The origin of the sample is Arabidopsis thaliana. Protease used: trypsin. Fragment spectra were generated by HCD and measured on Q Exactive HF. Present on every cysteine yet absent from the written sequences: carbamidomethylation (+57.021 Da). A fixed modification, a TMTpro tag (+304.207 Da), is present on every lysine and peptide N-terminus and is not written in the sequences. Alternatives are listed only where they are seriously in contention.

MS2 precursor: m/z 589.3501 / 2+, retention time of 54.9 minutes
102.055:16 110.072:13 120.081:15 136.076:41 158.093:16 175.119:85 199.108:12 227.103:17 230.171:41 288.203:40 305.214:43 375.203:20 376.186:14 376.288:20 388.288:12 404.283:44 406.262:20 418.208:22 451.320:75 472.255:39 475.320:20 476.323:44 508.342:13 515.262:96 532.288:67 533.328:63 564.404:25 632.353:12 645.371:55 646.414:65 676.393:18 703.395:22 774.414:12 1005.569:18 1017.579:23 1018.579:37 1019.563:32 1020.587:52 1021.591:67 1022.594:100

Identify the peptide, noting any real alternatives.
VELPPYR (fairly confident, 90%)

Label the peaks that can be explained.
515.262: y4-17
175.119: y1
532.288: y4
646.414: b3
533.328: b2
645.371: y5
404.283: b1
305.214: cleaved tag
136.076: Imm-Y
418.208: y3-17
376.288: a1
158.093: y1-17
102.055: Imm-E
774.414: y6

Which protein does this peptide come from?
Ubiquitin-activating enzyme E1 1 (UBA1, P93028), residues 1047 to 1053; the same sequence is also encoded elsewhere (other genes: 2).

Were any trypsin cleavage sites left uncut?
None present.

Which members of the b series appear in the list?
b1, b2 and b3.

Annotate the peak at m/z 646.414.
The ion observed at m/z 646.414 is b3. It represents the first 3 residues (VEL), charge 1+.